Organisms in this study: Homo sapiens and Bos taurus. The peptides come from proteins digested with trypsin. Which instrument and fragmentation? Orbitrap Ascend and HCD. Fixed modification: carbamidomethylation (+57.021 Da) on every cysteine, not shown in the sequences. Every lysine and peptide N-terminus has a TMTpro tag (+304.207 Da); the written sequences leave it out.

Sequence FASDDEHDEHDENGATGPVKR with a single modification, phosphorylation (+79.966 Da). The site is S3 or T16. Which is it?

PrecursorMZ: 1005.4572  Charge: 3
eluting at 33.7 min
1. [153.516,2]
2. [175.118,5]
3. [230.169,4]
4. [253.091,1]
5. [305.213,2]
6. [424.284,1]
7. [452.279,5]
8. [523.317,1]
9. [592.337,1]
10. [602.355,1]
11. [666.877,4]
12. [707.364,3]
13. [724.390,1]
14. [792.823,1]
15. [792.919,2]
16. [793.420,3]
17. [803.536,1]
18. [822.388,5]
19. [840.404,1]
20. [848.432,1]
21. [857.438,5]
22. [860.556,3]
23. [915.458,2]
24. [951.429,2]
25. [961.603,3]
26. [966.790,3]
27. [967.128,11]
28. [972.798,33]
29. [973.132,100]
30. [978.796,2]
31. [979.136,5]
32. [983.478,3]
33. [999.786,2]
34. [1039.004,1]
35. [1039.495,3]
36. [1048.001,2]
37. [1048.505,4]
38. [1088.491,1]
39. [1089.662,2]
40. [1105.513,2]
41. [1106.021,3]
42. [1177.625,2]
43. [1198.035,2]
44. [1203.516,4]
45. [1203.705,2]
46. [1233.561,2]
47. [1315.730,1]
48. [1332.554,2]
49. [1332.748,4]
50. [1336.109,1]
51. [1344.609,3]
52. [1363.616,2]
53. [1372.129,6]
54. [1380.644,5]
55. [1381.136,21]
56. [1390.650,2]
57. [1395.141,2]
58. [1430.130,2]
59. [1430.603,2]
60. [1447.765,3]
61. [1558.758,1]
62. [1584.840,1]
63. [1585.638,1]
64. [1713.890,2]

Placement on S3 fits y10^2 at 666.877, y13^2 at 857.438 and y10 at 1332.748; placement on T16 does not. It sits on S3: FAS(ph)DDEHDEHDENGATGPVKR.

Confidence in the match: confident, 99%
Fragment assignments: {"y1": 175.12, "whole tag": 305.21, "a1": 424.28, "b1": 452.28, "b2": 523.32, "b3-98": 592.34, "y9^2": 602.36, "y10^2": 666.88, "b4-98": 707.36, "y11^2": 724.39, "b11-98^2": 792.82, "y12^2": 792.92, "y12^2 isotope": 793.42, "y4": 803.54, "b5-98": 822.39, "y13-18^2": 848.43, "y13^2": 857.44, "y5": 860.56, "b6-98": 951.43, "y6": 961.60, "prec-98^3": 972.80, "prec-98^3 isotope": 973.13, "y15^2": 983.48, "prec-17^3": 999.79, "y16-18^2": 1039.00, "y16-17^2": 1039.50, "y16^2": 1048.00, "y16^2 isotope": 1048.51, "b7-98": 1088.49, "y8": 1089.66, "y17^2": 1105.51, "y17^2 isotope": 1106.02, "b8-98": 1203.52, "y9": 1203.71, "y10-17": 1315.73, "b9-98": 1332.55, "y10": 1332.75, "y11": 1447.77, "y12": 1584.84}